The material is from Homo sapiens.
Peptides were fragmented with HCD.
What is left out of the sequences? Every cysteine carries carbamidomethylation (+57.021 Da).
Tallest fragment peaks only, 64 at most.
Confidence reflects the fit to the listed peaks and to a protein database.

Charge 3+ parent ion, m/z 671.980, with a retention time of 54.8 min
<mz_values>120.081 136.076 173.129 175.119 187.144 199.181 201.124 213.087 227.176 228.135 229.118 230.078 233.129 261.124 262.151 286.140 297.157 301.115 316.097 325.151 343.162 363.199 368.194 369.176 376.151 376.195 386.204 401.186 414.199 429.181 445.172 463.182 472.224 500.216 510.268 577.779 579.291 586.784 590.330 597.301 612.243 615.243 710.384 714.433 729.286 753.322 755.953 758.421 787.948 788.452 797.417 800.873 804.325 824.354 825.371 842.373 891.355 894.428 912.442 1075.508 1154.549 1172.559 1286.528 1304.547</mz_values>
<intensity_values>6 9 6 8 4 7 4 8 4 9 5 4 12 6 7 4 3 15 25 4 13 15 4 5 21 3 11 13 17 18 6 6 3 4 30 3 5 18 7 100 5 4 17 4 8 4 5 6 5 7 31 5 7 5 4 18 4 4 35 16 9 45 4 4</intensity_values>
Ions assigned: 175.12 y1, 262.15 y2, 363.20 y3, 510.27 y4, 597.30 y5, 710.38 y6, 797.42 y7, 912.44 y8, 1075.51 y9, 1172.56 y10, 586.78 y10++, 286.14 b3, 729.29 b7, 842.37 b8, 1304.55 b12, 579.29 y5-H2O, 894.43 y8-H2O, 1154.55 y10-H2O, 577.78 y10-H2O++, 1286.53 b12-H2O, 173.13 SL-CO internal, 201.12 SL internal, 213.09 PD internal, 229.12 LD internal, 233.13 PY-CO internal, 261.12 PY internal, 376.15 PYD internal, 463.18 PYDS internal, 120.08 imm F, 136.08 imm Y
Peptide matches:
* GLDAPDCLPYDSLSFTSR (prob. 99%)
Chemical formula: C87H132N22O31S | Calculated monoisotopic mass: 2012.9150 Da | Matched intensity: 66% | Bonds covered: 12 of 17 | Protein: Probable tubulin polyglutamylase TTLL2 (TTLL2, Q9BWV7) | Taxon: Homo sapiens | Precursor neutral mass: 2012.918 Da